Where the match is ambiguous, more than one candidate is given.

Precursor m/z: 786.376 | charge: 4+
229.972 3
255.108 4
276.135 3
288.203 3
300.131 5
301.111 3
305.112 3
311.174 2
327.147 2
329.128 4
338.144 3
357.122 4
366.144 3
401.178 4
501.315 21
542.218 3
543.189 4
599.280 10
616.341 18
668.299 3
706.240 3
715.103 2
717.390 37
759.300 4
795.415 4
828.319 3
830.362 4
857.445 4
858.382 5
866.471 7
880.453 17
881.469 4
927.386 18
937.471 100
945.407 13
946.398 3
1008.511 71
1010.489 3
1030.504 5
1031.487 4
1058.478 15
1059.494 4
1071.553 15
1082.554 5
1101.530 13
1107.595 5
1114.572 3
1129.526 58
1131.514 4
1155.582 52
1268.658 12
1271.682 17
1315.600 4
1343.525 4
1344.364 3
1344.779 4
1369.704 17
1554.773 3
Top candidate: SREPEC[Carbamidomethyl]VSLAWSADGQTLFAGYTDNVIR
Match confidence: 0.99
Modified residues: carbamidomethylation on C6
Theoretical neutral mass: 3141.4826 Da
Bond coverage: 18 of 27
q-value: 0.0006
Protein: Uncharacterized protein (BJF96_g993, A0A2J8FT54)
Position in protein: 281-308
Protein's organism: Verticillium dahliae
Residues whose order the peaks leave open: S1-E5, S12-D14, G15-Q16, N25-V26, I27-R28
Assigned peaks:
276.14	internal FAG
288.20	y2
501.32	y4
599.28	b5
616.34	y5
717.39	y6
759.30	b6
858.38	b7
880.45	y7
927.39	b8-H2O
937.47	y8
945.41	b8
1008.51	y9
1030.50	a9
1058.48	b9
1059.49	b19-NH3^2
1101.53	a10
1129.53	b10
1155.58	y10
1268.66	y11
1315.60	b11
1369.70	y12
1554.77	y14

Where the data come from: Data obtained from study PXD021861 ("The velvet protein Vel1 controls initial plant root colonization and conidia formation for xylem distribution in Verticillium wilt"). The sample was obtained from Verticillium dahliae JR2. Digestion protease: trypsin. Note that the instrument was Q Exactive HF. Note that fragments of known charge are reported as if singly charged.